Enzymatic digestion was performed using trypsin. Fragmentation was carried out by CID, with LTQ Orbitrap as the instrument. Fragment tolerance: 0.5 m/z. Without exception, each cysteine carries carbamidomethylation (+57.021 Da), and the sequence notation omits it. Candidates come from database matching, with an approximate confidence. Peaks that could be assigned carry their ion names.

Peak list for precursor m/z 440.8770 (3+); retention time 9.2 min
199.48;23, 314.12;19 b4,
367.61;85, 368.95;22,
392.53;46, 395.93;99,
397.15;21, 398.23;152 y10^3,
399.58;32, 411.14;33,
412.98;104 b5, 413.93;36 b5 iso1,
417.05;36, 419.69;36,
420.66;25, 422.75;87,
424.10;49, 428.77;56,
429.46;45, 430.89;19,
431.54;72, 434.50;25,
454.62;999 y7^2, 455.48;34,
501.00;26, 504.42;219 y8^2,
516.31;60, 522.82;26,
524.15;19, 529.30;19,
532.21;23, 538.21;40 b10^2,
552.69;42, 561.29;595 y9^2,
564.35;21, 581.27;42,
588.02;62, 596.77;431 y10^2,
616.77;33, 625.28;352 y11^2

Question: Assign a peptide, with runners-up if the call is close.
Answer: AGANVSQM(ox)HYAR 99%

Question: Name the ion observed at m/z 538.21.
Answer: The ion at m/z 538.21 is b10^2, corresponding to the first 10 residues (AGANVSQMHY), charge 2+.